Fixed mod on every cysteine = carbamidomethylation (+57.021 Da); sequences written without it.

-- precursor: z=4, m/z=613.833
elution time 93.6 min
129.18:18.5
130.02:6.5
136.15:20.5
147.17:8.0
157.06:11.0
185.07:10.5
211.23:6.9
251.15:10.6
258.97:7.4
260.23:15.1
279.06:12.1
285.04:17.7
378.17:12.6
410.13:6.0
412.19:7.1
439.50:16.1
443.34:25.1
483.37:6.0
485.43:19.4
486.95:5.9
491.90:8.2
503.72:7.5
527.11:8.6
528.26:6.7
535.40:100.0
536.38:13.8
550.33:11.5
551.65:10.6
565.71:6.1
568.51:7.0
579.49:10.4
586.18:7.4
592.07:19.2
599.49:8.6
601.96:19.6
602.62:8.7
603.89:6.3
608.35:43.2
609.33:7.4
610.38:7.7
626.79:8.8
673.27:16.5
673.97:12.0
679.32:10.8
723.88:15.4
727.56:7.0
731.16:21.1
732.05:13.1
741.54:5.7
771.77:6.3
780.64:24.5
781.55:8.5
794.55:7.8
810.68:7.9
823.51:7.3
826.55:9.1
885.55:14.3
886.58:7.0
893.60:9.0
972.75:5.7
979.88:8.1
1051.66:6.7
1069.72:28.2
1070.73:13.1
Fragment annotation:
147.17	y1
260.23	y2
885.55	y8
486.95	y9++
1069.72	y10
535.40	y10++
592.07	y11++
673.27	y12++
731.16	y13++
780.64	y14++
979.88	y18++
157.06	b2
285.04	b3
608.35	b6
794.55	b8
893.60	b9
1051.66	y10-H2O
626.79	b12-H2O++
129.18	a2 or y1-H2O
443.34	y8++ or y12-H2O+++
136.15	imm. Y
609.33	b6 isotope
886.58	y8 isotope
1070.73	y10 isotope
Peptide: GVQPLLDAVVDYLPSPADRGEIK
Confidence: 0.99
Modified residues: none; Monoisotopic mass: 2451.3009 Da; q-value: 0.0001; Protein's organism: Methylorubrum extorquens; Stretches of unproven order: G1-V2, P4-L5, D7-A8, P16-E21

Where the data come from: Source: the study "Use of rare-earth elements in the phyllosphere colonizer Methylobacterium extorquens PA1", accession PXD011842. The sample derives from Methylorubrum extorquens PA1. The sample: strain: PA1; material: bacterial cells; setting: in planta (Arabidopsis thaliana phyllosphere). For digestion, trypsin was used. The instrument in this experiment was Orbitrap Fusion; ions were fragmented by HCD. Fragments were measured at unit resolution, so match them within 0.5 m/z.